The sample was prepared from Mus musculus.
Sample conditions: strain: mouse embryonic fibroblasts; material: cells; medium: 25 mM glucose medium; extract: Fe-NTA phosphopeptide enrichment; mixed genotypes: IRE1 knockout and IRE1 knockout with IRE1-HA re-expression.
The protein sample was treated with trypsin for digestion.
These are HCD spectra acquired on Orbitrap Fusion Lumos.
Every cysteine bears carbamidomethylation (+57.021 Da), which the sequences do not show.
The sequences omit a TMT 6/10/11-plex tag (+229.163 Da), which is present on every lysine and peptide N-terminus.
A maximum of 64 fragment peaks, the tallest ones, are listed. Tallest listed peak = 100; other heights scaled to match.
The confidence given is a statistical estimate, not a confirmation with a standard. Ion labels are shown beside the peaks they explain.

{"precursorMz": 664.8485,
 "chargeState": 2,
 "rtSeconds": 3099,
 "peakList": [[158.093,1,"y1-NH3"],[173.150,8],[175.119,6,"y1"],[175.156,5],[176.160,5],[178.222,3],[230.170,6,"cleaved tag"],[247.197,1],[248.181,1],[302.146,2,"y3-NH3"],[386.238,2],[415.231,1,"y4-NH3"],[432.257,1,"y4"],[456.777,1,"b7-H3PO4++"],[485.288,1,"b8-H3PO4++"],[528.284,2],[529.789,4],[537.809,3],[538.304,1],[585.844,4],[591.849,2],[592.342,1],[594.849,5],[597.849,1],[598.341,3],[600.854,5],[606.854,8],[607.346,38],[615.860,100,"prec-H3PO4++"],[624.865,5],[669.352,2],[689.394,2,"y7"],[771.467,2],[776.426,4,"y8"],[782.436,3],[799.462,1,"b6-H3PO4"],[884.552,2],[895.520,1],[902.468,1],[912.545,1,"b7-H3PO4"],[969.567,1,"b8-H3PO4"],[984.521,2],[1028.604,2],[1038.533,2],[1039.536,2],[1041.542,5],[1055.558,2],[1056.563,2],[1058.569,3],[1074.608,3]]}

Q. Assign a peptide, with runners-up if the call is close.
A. S[Phospho]RSGSIIGSR
Match probability: 95%

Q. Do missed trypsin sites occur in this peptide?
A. 1, C-terminal to R2.

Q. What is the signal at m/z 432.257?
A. The identity of the m/z 432.257 peak is y4: the last 4 residues (IGSR), charge 1+.

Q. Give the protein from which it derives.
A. Serine/arginine-rich splicing factor 7 (Srsf7, Q8BL97), residues 208 to 217.

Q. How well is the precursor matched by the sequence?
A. Using the theoretical m/z of 664.8479, one obtains an error of +0.9 ppm.